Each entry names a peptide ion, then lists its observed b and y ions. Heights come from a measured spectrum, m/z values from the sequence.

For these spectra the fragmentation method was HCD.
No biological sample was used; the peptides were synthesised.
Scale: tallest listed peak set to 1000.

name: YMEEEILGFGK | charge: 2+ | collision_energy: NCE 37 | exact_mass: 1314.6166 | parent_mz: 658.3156
Ion m/z, rel_int, Annotation
147.113, 200, y(1)
204.134, 540, y(2)
295.111, 220, b(2)
351.203, 410, y(3)
408.224, 1000, y(4)
424.154, 70, b(3)
521.308, 590, y(5)
553.196, 60, b(4)
634.392, 210, y(6)
763.435, 150, y(7)
892.477, 230, y(8)
1021.520, 310, y(9)
1152.561, 80, y(10)

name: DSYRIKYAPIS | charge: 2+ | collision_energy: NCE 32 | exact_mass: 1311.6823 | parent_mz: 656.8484
Ion m/z, rel_int, Annotation
106.050, 10, y(1)
203.066, 30, b(2)
219.134, 80, y(2)
316.187, 600, y(3)
387.224, 110, y(4)
463.740, 20, b(7)^2+
499.259, 170, b(8)^2+
522.231, 140, b(4)
547.785, 380, b(9)^2+
555.819, 40, y(9)^2+
599.335, 260, y(10)^2+
604.327, 250, b(10)^2+
635.315, 90, b(5)
678.382, 20, y(6)
763.410, 220, b(6)
791.466, 20, y(7)
926.473, 240, b(7)
947.567, 20, y(8)
997.510, 1000, b(8)

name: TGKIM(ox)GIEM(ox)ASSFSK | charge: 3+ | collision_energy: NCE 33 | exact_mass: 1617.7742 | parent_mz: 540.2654
Ion m/z, rel_int, Annotation
147.113, 290, y(1)
159.076, 160, b(2)
234.145, 350, y(2)
274.149, 30, b(5)^2+
287.171, 110, b(3)
302.660, 110, b(6)^2+
359.202, 70, b(7)^2+
381.213, 240, y(3)
387.179, 80, y(7)^2+
400.255, 150, b(4)
423.723, 70, b(8)^2+
468.245, 360, y(4)
497.241, 70, b(9)^2+
532.759, 30, b(10)^2+
547.291, 270, b(5)
555.277, 820, y(5)
604.312, 640, b(6)
626.314, 1000, y(6)
693.326, 40, b(13)^2+
717.396, 330, b(7)
730.860, 40, y(13)^2+
759.371, 80, y(14)^2+
773.350, 430, y(7)
846.439, 160, b(8)
902.392, 420, y(8)
993.474, 20, b(9)
1072.498, 30, y(10)
1219.533, 20, y(11)